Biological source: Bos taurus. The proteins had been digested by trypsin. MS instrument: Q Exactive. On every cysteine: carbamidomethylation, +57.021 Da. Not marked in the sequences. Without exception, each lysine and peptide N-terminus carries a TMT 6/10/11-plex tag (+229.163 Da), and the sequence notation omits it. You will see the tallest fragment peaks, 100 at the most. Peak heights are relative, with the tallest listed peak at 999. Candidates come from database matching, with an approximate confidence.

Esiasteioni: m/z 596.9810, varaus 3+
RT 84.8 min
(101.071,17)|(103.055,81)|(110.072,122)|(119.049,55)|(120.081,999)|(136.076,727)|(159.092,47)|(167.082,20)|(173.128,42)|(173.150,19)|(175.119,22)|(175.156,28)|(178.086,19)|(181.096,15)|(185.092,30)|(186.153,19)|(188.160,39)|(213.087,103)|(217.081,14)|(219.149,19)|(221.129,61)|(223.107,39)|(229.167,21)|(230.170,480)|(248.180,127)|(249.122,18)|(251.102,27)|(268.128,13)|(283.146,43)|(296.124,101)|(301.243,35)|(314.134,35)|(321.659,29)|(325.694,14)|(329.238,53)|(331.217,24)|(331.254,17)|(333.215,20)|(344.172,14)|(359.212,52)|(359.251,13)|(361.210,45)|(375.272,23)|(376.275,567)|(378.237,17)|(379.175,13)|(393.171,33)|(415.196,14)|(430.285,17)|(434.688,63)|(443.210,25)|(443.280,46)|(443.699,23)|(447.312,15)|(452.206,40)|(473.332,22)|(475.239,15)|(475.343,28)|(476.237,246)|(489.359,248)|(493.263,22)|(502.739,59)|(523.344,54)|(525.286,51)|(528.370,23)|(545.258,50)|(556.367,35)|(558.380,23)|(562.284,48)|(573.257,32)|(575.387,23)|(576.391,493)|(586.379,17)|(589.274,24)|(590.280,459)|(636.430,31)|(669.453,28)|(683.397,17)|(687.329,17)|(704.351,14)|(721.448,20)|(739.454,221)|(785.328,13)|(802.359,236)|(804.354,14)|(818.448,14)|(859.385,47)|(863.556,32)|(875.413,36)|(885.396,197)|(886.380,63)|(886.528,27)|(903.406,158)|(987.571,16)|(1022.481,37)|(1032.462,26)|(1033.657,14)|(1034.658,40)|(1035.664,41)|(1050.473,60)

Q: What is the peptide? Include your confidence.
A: MDNPDTFYSLK [99%]

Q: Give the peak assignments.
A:
120.081  Imm-F
136.076  Imm-Y
185.092  internal PD-CO
213.087  internal PD
217.081  internal DT
221.129  internal TF-CO
223.107  internal YS-CO
230.170  intact tag
249.122  internal TF
251.102  internal YS
296.124  internal PDT-H2O
314.134  internal PDT
333.215  a1
359.251  y1-NH3
361.210  b1
376.275  y1
476.237  b2
489.359  y2
558.380  y3-H2O
562.284  a3
573.257  b3-NH3
576.391  y3
590.280  b3
687.329  b4
721.448  y4-H2O
739.454  y4
785.328  b5-NH3
802.359  b5
875.413  a6
885.396  b6-H2O
886.380  b6-NH3
886.528  y5
903.406  b6
987.571  y6
1022.481  a7
1032.462  b7-H2O
1050.473  b7

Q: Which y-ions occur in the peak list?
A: y1, y2, y3, y4, y5 and y6.

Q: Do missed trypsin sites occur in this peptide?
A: It has none.

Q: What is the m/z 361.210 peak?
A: That's b1 at m/z 361.210, in other words the first residue (M), charge 1+.

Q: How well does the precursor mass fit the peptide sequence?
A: The calculated value is m/z 596.9796, and the resulting error is +2.3 ppm.